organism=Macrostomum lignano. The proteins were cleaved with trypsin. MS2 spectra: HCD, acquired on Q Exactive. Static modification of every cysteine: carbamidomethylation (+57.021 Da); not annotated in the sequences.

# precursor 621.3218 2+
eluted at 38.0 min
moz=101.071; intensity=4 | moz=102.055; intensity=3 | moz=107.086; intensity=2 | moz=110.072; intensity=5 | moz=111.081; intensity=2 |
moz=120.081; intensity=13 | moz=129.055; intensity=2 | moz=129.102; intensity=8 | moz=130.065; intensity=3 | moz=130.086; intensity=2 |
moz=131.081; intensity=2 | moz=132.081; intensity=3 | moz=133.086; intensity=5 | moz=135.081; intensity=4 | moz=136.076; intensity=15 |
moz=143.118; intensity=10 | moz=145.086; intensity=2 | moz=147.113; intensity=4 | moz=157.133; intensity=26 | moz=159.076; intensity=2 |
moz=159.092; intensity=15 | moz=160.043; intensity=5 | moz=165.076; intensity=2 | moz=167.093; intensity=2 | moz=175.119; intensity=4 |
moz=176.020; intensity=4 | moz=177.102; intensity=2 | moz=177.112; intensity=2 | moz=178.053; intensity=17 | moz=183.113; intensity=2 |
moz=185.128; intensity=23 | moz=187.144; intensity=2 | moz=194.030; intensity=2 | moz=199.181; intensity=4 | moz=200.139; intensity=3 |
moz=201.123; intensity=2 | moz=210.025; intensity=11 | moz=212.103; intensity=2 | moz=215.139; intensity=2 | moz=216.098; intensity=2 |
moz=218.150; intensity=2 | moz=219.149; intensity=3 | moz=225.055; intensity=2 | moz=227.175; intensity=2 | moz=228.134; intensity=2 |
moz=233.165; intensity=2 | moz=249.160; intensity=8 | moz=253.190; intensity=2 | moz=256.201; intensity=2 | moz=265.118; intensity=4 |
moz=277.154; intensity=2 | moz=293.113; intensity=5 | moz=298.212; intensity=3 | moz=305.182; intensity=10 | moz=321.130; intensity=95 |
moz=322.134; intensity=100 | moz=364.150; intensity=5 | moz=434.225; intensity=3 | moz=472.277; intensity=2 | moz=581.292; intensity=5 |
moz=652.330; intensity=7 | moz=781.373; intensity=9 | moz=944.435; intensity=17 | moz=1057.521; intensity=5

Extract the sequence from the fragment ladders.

From precursor m/z 621.3218 and charge 2+, the neutral mass comes to 1240.629 Da.

The y-ion series, read from the C-terminus, with a start of 19.018 (water plus a proton):
y1 147.113: +128.095 = K
y2 218.150: +71.037 = A
y3 305.182: +87.032 = S
y4 434.225: +129.043 = E
y5 581.292: +147.067 = F
y6 652.330: +71.038 = A
y7 781.373: +129.043 = E
y8 944.435: +163.062 = Y
y9 1057.521: +113.086 = L/I
From the last y ion to the whole peptide (MH+): 184.12 = tentatively A + L/I, order unknown

The b series is read from the N-terminus and starts from a proton (1.007):
b2 185.128: +184.121 = tentatively A + L/I, order unknown
b3 298.212: +113.084 = L/I

So far the sequence reads <184.121>LYEAFESAK, with masses in place of the unread parts. Mass does not tell L from I, so L stands for either.

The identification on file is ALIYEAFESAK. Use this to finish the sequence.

AL weighs 184.121, for the gap of 184.121.
Calculated mass 1240.634 Da; observed 1240.629 Da.

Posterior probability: 99%
Peak identities: 102.06 (imm E), 120.08 (imm F), 129.10 (y1-18), 130.09 (y1-17), 136.08 (imm Y), 147.11 (y1), 157.13 (a2), 185.13 (b2), 200.14 (y2-18), 201.12 (y2-17), 218.15 (y2), 298.21 (b3), 305.18 (y3), 364.15 (int YEA), 434.23 (y4), 581.29 (y5), 652.33 (y6), 781.37 (y7), 944.44 (y8), 1057.52 (y9)